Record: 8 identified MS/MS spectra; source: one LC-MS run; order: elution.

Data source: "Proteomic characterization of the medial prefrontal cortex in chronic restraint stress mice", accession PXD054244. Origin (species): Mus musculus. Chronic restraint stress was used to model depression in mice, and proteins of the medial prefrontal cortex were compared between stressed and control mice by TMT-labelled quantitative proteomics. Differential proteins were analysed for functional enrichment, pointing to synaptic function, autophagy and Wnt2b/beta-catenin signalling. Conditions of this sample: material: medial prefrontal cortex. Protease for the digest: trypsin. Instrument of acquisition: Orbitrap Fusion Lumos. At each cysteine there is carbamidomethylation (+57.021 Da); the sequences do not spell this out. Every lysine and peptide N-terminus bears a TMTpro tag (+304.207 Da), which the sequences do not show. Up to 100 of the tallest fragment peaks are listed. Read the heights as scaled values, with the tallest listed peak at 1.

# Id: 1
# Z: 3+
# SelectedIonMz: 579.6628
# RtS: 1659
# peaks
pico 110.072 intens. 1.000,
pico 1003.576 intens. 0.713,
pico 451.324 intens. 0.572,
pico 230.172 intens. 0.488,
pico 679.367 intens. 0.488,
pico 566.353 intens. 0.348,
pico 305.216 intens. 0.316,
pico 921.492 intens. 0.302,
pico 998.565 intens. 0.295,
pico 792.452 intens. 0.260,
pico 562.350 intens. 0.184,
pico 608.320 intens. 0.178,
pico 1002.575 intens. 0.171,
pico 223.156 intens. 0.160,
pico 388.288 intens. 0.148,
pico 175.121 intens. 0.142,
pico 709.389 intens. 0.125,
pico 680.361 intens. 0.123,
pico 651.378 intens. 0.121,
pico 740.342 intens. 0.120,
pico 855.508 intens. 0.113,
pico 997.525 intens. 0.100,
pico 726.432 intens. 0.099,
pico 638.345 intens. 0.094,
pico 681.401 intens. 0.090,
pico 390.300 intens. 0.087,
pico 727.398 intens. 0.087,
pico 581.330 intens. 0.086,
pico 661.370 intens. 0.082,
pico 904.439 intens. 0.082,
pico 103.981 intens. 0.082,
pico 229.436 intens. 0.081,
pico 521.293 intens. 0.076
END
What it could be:
1. SESAIEHIDK: very strong, 99%
Ions assigned:
| m/z | ion |
|---|---|
| 110.072 | immonium H |
| 305.216 | whole tag |
| 451.324 | y1 |
| 521.293 | b2 |
| 566.353 | y2 |
| 608.320 | b3 |
| 679.367 | b4 |
| 792.452 | b5 |
| 921.492 | b6 |

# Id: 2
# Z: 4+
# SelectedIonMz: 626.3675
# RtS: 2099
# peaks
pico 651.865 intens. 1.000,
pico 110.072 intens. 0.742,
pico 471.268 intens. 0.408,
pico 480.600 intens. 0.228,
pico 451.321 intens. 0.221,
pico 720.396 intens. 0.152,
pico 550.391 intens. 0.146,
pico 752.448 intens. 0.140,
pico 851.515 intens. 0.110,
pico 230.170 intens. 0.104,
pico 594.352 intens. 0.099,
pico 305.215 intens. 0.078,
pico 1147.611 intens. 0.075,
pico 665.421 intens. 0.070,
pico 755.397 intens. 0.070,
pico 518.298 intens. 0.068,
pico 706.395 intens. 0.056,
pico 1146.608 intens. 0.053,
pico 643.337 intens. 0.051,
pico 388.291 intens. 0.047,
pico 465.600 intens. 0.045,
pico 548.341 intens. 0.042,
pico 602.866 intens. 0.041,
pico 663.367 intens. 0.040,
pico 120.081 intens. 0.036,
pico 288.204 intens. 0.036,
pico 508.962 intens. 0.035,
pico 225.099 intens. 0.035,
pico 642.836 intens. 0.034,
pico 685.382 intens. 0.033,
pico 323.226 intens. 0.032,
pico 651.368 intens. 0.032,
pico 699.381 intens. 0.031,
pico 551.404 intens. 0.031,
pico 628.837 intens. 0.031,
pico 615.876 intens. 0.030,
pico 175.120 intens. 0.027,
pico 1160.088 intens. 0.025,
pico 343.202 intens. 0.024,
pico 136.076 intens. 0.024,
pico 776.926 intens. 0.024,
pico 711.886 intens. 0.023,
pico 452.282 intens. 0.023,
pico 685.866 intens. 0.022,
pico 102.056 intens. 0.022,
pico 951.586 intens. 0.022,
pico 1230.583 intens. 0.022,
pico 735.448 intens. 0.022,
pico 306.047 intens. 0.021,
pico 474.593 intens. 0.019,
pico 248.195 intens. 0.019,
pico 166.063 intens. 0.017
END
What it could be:
1. FSTDKDHLVVSDVK: very strong, 99%
Ions assigned:
| m/z | ion |
|---|---|
| 110.072 | immonium H |
| 120.081 | immonium F |
| 305.215 | whole tag |
| 451.321 | y1 |
| 452.282 | b1 |
| 480.600 | b7(3+) |
| 518.298 | b8(3+) |
| 548.341 | int. DK |
| 550.391 | y2 |
| 594.352 | b5(2+) |
| 651.865 | b6(2+) |
| 663.367 | int. DKD |
| 665.421 | y3 |
| 711.886 | b7-NH3(2+) |
| 720.396 | b7(2+) |
| 752.448 | y4 |
| 755.397 | b4 |
| 776.926 | b8(2+) |
| 851.515 | y5 |

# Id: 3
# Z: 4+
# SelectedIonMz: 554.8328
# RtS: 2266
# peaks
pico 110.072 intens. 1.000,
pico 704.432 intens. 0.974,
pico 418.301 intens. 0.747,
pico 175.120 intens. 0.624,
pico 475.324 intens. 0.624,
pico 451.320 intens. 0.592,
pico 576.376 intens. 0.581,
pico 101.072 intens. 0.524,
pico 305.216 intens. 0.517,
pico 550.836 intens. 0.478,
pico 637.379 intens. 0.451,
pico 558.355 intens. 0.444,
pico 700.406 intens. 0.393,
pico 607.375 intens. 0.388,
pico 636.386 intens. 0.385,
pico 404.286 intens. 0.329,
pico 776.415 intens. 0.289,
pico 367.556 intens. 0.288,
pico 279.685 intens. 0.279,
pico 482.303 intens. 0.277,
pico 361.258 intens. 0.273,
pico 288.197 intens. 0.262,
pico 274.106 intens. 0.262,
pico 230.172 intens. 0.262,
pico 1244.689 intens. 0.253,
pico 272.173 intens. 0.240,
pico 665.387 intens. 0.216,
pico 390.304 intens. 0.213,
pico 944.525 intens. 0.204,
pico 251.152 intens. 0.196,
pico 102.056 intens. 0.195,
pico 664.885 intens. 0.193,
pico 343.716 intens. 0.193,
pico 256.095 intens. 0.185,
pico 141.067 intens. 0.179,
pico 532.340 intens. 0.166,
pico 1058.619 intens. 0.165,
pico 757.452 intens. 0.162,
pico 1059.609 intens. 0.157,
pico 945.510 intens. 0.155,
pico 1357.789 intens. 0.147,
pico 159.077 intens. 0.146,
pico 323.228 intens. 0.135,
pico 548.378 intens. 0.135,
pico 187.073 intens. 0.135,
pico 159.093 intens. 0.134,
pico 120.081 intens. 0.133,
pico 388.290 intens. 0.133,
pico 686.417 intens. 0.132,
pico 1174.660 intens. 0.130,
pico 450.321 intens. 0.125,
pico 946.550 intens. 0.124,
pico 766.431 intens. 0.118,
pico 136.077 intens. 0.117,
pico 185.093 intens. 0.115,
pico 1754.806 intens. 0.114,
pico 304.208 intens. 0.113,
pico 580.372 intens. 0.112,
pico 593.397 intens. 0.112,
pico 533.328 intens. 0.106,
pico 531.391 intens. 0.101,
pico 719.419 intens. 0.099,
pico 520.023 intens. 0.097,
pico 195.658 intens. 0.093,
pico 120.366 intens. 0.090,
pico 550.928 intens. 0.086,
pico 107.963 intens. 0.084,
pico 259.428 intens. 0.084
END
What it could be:
1. LGTQLADLHLENKR: very strong, 99%
Ions assigned:
| m/z | ion |
|---|---|
| 101.072 | immonium Q |
| 102.056 | immonium E |
| 110.072 | immonium H |
| 141.067 | int. GT-H2O |
| 159.077 | int. GT |
| 175.120 | y1 |
| 187.073 | int. AD |
| 251.152 | int. LH |
| 305.216 | whole tag |
| 367.556 | y6(3+) |
| 390.304 | a1 |
| 418.301 | b1 |
| 475.324 | b2 |
| 482.303 | y5(2+) |
| 548.378 | a3 |
| 550.836 | y6(2+) |
| 576.376 | b3 |
| 607.375 | y7(2+) |
| 664.885 | y8(2+) |
| 665.387 | y8(2+) M+1 |
| 686.417 | b4-H2O |
| 700.406 | y9(2+) |
| 704.432 | b4 |

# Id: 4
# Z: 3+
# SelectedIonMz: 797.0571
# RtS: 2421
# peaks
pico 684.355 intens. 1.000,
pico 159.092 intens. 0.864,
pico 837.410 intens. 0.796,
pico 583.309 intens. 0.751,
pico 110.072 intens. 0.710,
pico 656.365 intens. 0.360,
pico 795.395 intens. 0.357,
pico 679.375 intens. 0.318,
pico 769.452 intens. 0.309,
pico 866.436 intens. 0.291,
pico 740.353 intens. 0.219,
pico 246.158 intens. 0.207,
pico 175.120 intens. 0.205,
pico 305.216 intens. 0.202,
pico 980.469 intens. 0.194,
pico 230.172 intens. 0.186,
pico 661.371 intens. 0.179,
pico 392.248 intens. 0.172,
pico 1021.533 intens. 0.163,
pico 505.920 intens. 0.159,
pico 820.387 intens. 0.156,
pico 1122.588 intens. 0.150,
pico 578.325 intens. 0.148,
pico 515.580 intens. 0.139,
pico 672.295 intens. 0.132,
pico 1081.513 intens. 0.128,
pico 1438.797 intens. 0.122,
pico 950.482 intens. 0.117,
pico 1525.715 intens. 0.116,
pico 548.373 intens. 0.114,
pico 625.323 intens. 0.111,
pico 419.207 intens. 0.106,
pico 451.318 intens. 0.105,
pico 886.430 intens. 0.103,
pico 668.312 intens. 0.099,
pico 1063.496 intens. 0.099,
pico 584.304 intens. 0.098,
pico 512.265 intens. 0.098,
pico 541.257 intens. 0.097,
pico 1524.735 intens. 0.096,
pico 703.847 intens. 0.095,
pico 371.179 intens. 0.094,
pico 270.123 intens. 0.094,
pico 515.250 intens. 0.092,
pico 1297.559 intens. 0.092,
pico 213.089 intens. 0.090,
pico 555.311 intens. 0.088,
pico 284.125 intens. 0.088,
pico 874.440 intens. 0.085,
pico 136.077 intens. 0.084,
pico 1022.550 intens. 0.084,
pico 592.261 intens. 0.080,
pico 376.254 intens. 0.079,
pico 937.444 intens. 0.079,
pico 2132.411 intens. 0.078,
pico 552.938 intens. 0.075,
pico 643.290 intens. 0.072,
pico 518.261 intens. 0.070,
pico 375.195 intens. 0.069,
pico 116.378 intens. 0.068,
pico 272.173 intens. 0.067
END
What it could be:
1. YDPDANTWTALPPMHEAR: very strong, 99%
Ions assigned:
| m/z | ion |
|---|---|
| 110.072 | immonium H |
| 136.077 | immonium Y |
| 159.092 | immonium W |
| 175.120 | y1 |
| 213.089 | int. DP |
| 246.158 | y2 |
| 284.125 | int. PDA |
| 305.216 | whole tag |
| 375.195 | y3 |
| 419.207 | y7(2+) |
| 512.265 | y4 |
| 555.311 | a2 |
| 583.309 | b2 |
| 592.261 | int. PPMHE |
| 643.290 | y5 |
| 740.353 | y6 |
| 795.395 | b4 |
| 820.387 | y7-NH3 |
| 837.410 | y7 |
| 866.436 | b5 |
| 950.482 | y8 |
| 980.469 | b6 |
| 1021.533 | y9 |
| 1063.496 | b7-H2O |
| 1081.513 | b7 |
| 1122.588 | y10 |

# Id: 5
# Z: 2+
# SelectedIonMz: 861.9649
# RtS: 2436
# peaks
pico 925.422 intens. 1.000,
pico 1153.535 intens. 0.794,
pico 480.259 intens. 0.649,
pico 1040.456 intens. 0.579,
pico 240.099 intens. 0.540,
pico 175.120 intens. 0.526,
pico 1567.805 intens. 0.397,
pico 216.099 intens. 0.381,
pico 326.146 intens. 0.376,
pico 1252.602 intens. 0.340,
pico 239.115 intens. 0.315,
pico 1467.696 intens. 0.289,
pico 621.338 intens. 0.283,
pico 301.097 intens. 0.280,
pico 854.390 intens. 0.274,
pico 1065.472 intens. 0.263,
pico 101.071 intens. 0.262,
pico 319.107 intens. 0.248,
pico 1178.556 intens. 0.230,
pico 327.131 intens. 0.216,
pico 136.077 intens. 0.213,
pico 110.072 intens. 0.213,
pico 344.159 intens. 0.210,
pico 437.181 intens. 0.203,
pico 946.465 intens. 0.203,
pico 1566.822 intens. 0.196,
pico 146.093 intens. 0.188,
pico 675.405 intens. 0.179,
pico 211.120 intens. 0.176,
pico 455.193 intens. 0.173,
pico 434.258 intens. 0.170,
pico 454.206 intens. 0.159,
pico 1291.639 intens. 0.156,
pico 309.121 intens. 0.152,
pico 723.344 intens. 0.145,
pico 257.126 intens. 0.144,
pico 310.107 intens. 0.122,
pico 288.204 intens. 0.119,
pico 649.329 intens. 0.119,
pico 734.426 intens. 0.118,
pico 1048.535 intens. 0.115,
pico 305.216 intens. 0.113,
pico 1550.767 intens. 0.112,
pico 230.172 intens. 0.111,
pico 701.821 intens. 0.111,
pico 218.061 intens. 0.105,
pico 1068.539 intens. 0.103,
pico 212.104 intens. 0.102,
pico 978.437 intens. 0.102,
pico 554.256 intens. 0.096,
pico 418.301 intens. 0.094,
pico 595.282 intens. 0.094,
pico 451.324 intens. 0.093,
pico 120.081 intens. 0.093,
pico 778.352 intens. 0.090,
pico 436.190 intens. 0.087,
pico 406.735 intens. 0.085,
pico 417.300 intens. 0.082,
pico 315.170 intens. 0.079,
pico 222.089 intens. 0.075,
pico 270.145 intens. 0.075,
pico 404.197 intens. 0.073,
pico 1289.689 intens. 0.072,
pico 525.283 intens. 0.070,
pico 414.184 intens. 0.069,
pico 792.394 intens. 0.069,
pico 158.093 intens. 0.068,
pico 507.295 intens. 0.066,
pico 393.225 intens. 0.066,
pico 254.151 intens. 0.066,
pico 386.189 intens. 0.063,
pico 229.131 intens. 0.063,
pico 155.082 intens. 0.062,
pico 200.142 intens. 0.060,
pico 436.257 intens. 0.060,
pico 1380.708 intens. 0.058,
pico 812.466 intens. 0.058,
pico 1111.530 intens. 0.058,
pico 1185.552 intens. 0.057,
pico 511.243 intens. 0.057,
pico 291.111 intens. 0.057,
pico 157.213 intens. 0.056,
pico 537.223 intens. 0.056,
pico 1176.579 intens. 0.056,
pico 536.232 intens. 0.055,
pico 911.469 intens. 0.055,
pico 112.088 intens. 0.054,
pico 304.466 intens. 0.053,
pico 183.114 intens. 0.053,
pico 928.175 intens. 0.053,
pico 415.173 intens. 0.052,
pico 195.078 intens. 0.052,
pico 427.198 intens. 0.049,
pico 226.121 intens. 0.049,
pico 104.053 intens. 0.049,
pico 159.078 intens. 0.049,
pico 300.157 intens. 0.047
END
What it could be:
1. ELQHYVTMELR: strong, 90%
Ions assigned:
| m/z | ion |
|---|---|
| 101.071 | immonium Q |
| 104.053 | immonium M |
| 110.072 | immonium H |
| 112.088 | immonium R-NH3 |
| 136.077 | immonium Y |
| 158.093 | y1-NH3 |
| 175.120 | y1 |
| 288.204 | y2 |
| 305.216 | whole tag |
| 434.258 | b1 |
| 649.329 | y5 |
| 675.405 | b3 |
| 812.466 | b4 |
| 911.469 | y7 |
| 1048.535 | y8 |
| 1176.579 | y9 |
| 1289.689 | y10 |

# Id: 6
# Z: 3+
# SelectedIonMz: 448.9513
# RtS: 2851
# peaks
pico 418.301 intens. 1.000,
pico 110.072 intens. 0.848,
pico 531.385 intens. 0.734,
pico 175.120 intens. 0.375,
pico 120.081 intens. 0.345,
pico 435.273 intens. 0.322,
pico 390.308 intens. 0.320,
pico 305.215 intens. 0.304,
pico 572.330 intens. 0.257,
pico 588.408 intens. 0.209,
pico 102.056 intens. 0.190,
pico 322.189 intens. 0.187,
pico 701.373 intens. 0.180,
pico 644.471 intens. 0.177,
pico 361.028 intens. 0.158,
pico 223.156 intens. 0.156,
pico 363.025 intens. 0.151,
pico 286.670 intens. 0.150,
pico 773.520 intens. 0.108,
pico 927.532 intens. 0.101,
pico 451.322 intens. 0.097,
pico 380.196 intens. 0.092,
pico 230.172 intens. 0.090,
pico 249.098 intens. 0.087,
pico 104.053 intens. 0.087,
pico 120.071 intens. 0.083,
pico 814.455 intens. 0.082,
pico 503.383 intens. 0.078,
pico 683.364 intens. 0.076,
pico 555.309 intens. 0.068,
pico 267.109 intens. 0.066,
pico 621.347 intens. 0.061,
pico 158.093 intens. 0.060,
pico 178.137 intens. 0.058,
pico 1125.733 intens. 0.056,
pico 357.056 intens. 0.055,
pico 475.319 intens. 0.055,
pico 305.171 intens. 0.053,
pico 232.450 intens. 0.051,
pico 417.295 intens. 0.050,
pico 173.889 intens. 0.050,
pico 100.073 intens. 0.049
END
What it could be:
1. ILLEHIFR: very strong, 99%
Ions assigned:
| m/z | ion |
|---|---|
| 102.056 | immonium E |
| 110.072 | immonium H |
| 120.081 | immonium F |
| 158.093 | y1-NH3 |
| 175.120 | y1 |
| 249.098 | int. EH-H2O |
| 267.109 | int. EH |
| 286.670 | y4(2+) |
| 305.215 | whole tag |
| 322.189 | y2 |
| 380.196 | int. LEH |
| 390.308 | a1 |
| 418.301 | b1 |
| 435.273 | y3 |
| 503.383 | a2 |
| 531.385 | b2 |
| 555.309 | y4-NH3 |
| 572.330 | y4 |
| 644.471 | b3 |
| 683.364 | y5-H2O |
| 701.373 | y5 |
| 773.520 | b4 |
| 814.455 | y6 |
| 927.532 | y7 |

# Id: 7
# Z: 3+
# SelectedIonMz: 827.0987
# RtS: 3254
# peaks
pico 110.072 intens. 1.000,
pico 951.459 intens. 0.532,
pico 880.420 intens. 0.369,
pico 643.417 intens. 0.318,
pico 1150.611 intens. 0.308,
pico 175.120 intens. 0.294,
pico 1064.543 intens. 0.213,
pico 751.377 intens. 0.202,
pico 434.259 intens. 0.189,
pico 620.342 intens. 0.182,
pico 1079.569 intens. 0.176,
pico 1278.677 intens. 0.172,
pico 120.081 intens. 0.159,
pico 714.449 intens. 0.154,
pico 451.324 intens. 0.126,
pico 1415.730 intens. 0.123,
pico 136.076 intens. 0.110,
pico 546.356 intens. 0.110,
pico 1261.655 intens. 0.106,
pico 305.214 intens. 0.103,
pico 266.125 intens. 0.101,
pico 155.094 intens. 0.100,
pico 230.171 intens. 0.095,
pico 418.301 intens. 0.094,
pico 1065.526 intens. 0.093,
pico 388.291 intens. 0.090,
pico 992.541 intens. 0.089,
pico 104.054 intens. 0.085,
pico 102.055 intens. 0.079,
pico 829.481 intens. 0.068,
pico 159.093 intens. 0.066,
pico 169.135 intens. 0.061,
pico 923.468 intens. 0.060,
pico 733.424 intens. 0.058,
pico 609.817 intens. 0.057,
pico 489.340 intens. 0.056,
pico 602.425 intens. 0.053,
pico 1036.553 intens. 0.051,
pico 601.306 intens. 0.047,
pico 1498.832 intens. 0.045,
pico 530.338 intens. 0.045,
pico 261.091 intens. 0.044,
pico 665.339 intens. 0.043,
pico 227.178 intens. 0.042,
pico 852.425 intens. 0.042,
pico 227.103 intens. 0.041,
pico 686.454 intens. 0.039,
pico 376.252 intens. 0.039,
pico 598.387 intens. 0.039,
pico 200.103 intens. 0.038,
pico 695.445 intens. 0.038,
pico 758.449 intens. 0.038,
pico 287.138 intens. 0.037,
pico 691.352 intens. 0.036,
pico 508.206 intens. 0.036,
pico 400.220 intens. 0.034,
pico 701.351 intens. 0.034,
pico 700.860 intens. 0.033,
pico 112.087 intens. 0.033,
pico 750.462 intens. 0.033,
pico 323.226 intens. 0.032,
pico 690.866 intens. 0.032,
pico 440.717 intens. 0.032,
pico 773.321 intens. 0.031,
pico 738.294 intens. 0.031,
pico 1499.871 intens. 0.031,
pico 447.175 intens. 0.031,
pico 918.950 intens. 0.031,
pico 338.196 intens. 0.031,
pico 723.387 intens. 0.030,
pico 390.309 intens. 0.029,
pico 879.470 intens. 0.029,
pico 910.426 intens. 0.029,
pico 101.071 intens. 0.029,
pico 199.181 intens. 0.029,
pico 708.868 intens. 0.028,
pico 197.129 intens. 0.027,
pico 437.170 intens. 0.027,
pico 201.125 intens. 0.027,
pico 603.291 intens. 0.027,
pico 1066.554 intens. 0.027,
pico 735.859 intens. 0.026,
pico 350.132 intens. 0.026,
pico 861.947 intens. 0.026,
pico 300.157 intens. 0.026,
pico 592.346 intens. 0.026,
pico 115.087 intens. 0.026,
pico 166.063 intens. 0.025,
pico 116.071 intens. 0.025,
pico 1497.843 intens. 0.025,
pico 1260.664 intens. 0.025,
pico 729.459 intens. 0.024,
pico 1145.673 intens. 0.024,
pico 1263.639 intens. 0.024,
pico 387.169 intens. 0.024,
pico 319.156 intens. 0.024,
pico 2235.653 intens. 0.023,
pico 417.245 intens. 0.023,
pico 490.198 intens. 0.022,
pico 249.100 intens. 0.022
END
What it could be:
1. EWMEAIHQASYADILIER: very strong, 99%
Ions assigned:
| m/z | ion |
|---|---|
| 101.071 | immonium Q |
| 102.055 | immonium E |
| 104.054 | immonium M |
| 110.072 | immonium H |
| 112.087 | immonium R-NH3 |
| 136.076 | immonium Y |
| 159.093 | immonium W |
| 175.120 | y1 |
| 199.181 | int. IL-CO |
| 200.103 | int. QA |
| 227.178 | int. IL |
| 261.091 | int. ME |
| 266.125 | int. HQ |
| 287.138 | y2-NH3 |
| 300.157 | int. ADI |
| 305.214 | whole tag |
| 400.220 | y3-NH3 |
| 417.245 | y3 |
| 434.259 | b1 |
| 437.170 | int. SYAD |
| 530.338 | y4 |
| 592.346 | a2 |
| 601.306 | b7(2+) |
| 620.342 | b2 |
| 643.417 | y5 |
| 665.339 | b8(2+) |
| 700.860 | b9(2+) |
| 723.387 | a3 |
| 735.859 | b10-NH3(2+) |
| 751.377 | b3 |
| 758.449 | y6 |
| 829.481 | y7 |
| 852.425 | b12-H2O(2+) |
| 880.420 | b4 |
| 910.426 | b13-NH3(2+) |
| 923.468 | a5 |
| 951.459 | b5 |
| 992.541 | y8 |
| 1036.553 | a6 |
| 1064.543 | b6 |
| 1079.569 | y9 |
| 1150.611 | y10 |
| 1260.664 | y11-H2O |
| 1261.655 | y11-NH3 |
| 1278.677 | y11 |
| 1415.730 | y12 |

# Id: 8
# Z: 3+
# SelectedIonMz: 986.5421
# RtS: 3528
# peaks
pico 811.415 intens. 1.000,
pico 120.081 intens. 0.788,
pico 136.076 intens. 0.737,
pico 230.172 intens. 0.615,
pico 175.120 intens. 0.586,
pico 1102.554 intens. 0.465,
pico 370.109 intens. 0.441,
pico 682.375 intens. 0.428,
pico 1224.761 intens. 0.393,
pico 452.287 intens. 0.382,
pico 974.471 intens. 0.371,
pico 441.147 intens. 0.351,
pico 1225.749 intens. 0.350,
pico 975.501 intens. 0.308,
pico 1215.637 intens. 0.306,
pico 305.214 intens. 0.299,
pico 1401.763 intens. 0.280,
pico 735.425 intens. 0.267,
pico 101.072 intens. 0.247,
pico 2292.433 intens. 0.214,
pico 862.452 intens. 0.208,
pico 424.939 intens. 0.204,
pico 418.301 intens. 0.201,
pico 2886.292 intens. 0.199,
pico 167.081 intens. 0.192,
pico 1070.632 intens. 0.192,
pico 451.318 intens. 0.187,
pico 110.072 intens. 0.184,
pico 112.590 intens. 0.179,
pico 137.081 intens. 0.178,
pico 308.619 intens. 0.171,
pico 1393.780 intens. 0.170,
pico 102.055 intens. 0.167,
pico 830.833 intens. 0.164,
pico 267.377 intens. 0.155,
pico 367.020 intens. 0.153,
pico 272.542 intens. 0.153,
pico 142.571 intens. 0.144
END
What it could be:
1. FTEEYQLFEELGKGAFSVVR: strong, 90%
Ions assigned:
| m/z | ion |
|---|---|
| 101.072 | immonium Q |
| 102.055 | immonium E |
| 120.081 | immonium F |
| 136.076 | immonium Y |
| 137.081 | immonium Y M+1 |
| 175.120 | y1 |
| 452.287 | b1 |
| 682.375 | b3 |
| 735.425 | y7 |
| 811.415 | b4 |
| 974.471 | b5 |
| 1102.554 | b6 |
| 1215.637 | b7 |
| 1224.761 | y9 |